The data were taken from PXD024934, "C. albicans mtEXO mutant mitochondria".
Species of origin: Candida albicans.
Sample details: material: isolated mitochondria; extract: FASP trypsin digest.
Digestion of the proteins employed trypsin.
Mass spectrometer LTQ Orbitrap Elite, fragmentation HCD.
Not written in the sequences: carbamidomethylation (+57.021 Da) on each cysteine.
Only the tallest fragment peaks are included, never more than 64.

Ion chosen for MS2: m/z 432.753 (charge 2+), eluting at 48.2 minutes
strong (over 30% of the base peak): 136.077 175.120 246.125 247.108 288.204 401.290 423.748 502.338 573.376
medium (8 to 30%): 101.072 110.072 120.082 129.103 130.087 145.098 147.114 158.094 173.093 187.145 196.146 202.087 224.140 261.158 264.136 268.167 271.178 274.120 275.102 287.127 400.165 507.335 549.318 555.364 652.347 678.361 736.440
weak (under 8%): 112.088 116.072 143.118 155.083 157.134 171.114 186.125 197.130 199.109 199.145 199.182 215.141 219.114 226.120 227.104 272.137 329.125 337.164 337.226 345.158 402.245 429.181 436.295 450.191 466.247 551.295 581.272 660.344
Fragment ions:
mz,ion
175.120,y1
288.204,y2
401.290,y3
502.338,y4
573.376,y5
736.440,y6
158.094,y1-NH3
271.178,y2-NH3
555.364,y5-H2O
274.120,b2-H2O
275.102,b2-NH3
345.158,b3-H2O
101.072,a1
264.136,a2
423.748,precursor-H2O++
145.098,int(AT-CO)
155.083,int(AT-H2O)
173.093,int(AT)
187.145,int(TI-CO)
197.130,int(TI-H2O)
215.141,int(TI)
112.088,immonium R-NH3
136.077,immonium Y
What it could be:
1. QYATILR, confident
Modifications: none; Calculated monoisotopic mass: 863.4865 Da; Matched intensity: 53%; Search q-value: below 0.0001; Order not shown by the fragments: none